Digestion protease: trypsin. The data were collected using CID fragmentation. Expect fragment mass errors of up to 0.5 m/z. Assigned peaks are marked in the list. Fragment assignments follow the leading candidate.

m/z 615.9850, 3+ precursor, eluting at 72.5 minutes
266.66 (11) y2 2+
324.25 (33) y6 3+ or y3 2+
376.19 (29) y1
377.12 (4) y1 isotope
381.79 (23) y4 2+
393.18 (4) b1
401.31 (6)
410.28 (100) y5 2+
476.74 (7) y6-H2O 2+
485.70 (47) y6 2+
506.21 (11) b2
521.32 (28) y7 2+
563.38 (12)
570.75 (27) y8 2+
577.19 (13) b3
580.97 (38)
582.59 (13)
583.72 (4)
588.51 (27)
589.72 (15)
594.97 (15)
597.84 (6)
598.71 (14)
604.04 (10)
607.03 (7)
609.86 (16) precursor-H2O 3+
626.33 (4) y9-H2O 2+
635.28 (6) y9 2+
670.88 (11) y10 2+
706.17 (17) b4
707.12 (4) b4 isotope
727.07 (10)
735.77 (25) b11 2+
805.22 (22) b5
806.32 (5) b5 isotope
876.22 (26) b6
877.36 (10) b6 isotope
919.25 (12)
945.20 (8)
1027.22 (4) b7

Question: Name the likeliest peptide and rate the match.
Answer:
- [+229.1629]-YLAEVAC[+47.9847]GDDRK[+229.1629] 90%

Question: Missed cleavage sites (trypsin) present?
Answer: It contains 1, located after R11.